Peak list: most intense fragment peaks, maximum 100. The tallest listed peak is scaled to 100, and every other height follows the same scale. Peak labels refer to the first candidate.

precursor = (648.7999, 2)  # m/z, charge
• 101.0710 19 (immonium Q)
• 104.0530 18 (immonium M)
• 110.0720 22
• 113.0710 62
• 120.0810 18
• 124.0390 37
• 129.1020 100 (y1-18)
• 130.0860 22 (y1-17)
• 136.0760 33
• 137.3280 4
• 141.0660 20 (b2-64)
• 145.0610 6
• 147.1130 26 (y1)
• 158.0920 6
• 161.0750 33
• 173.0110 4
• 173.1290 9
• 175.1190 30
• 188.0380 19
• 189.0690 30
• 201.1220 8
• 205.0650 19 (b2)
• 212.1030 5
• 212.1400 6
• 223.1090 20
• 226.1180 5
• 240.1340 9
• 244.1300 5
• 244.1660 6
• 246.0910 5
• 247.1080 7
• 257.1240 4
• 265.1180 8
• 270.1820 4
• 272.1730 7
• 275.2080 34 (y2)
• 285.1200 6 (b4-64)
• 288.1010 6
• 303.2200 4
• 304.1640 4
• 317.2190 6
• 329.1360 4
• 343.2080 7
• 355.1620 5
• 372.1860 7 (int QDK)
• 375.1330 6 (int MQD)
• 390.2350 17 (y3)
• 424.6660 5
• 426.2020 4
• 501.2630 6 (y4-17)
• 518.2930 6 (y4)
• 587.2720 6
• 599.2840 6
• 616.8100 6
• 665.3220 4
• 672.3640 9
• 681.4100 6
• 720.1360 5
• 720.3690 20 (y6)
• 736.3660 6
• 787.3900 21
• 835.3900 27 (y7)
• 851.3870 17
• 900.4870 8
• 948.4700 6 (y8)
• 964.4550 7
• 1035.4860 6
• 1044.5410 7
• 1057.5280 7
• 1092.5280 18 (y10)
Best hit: GM(+15.99)GSIDAMQDKK, probability 90%; or GMGSIDAM(+15.99)QDKK, probability 10%
Localization is not certain.
PTMs: oxidation on M2
Molecular formula: C51H89N15O20S2
Monoisotopic mass: 1295.5850 Da
Mass error: +0.2 ppm
Share of listed intensity explained: 39%
Bonds covered: 8 of 11
From protein: Inosine-5'-monophosphate dehydrogenase (NCU03117, Q7SFX7)
Protein positions: 423-434
Organism: Neurospora crassa
Residues the ladder does not order: G1-M2, G3-S4, A7-M8

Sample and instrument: The sample comes from Neurospora crassa. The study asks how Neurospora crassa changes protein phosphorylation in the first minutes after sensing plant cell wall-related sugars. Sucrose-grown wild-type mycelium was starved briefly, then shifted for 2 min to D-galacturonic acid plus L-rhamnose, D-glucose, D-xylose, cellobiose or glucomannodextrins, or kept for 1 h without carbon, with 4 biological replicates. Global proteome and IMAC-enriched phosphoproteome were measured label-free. Sample details: strain: FGSC 2489; genotype: wild type; medium: Vogel's salts, pre-grown on 2% sucrose; treatment: glucomannodextrins; dose: 2 mM; time: 2 minute. Enzyme used for proteolysis: trypsin. These spectra were measured on Q Exactive.